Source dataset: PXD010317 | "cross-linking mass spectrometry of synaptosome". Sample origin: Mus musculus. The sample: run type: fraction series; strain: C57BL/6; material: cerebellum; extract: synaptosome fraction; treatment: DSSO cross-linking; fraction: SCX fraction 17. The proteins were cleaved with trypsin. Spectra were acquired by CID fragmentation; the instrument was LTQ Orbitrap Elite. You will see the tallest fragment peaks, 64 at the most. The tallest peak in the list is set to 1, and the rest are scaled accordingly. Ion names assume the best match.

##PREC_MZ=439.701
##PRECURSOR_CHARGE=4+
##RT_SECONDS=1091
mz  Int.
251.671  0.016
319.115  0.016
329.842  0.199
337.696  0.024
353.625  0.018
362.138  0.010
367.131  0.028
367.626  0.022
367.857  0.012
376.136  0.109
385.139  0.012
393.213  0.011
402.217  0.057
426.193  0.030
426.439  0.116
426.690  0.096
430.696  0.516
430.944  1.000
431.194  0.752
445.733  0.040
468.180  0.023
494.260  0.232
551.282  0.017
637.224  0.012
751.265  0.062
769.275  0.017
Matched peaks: y(5)^2 at 251.671; y(7)^2 +GD at 337.696; y(8)^2 +E at 402.217; y(9)^2 +S at 445.733; y(10)^2 +P at 494.260; y(10)^3 at 329.842; y(11)^2 +N at 551.282; y(11)^3 at 367.857; b(7) at 769.275; b(7)^2 at 385.139; y(8)-H2O^2 at 393.213; b(6)-H2O at 637.224; b(6)-H2O^2 at 319.115; b(7)-H2O at 751.265; b(7)-H2O^2 at 376.136; b(9)-H2O^2 at 468.180
Proposed peptides:
  EAHSDDNPSEGDGAVKK, 0.90
Molecular formula: C70H110N22O31
Bonds covered: 6 of 16
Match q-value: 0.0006
Protein match: Rho guanine nucleotide exchange factor 12 (Arhgef12, Q8R4H2)
Measured neutral mass: 1754.775 Da
Order not fixed by the main ion series: E1-D6, G11-D12, G13-K17